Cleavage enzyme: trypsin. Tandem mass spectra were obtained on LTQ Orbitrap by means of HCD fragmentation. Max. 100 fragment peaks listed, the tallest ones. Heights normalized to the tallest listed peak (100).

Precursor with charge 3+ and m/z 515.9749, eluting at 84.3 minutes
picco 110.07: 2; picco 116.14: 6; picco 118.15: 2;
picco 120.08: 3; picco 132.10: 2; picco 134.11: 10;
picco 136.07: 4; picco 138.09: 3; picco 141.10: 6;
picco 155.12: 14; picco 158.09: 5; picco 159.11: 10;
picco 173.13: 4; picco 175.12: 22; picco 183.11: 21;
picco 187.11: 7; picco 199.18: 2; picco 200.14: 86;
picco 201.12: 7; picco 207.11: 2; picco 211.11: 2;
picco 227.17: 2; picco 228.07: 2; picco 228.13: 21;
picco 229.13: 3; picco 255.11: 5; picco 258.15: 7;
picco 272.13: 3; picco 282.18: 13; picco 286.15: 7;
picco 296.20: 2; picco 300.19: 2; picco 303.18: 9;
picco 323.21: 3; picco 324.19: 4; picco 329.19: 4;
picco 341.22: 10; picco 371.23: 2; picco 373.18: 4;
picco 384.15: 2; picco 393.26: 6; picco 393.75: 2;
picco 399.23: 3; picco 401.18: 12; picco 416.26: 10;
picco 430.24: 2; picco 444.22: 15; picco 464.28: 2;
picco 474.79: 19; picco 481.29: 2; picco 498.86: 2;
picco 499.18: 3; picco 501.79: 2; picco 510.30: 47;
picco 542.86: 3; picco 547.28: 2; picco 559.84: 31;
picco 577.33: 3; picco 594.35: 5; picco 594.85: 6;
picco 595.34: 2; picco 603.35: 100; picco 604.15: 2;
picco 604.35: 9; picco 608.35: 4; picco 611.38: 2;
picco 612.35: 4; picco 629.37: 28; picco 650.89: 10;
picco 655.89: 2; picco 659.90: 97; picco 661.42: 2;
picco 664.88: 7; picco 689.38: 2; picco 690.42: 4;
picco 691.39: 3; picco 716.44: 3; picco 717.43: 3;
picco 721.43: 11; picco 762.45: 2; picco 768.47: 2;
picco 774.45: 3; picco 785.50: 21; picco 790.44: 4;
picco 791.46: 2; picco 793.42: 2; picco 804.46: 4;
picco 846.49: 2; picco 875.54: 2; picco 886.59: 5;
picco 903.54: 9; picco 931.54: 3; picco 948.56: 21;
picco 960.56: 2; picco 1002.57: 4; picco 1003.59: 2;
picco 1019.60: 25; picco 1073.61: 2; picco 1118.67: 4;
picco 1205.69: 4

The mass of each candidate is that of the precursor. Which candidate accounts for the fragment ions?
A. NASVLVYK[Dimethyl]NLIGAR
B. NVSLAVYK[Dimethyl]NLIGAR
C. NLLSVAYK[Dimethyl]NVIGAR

C. Count the b and y ions that match: 6 for A, 6 for B and 19 for C.

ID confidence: 90%
Assigned peaks: 603.35: y11 2+; 659.90: y12 2+; 200.14: a2; 510.30: y9 2+; 559.84: y10 2+; 629.37: y6; 1019.60: y9; 175.12: y1; 948.56: y8; 785.50: y7; 228.13: b2; 183.11: int(LS-H2O); 474.79: y8 2+; 282.18: int(LSV-H2O); 159.11: int(SV-CO); 416.26: y4; 650.89: b12 2+; 341.22: b3; 303.18: y3; 187.11: int(SV); 258.15: int(SVA); 286.15: y3-NH3; 201.12: int(LS); 594.85: y11-NH3 2+; 393.26: y7 2+; 594.35: y11-H2O 2+; 158.09: y1-NH3; 1002.57: y9-NH3; 1118.67: y10; 324.19: b3-NH3; 173.13: int(LS-CO); 612.35: y6-NH3; 136.07: imm(Y); 1205.69: y11; 716.44: y13 2+; 931.54: y8-NH3; 323.21: b3-H2O; 399.23: y4-NH3; 501.79: y9-NH3 2+; 199.18: int(LL-CO); 300.19: int(LSV); 227.17: int(LL); 211.11: b2-NH3; 371.23: int(LSVA)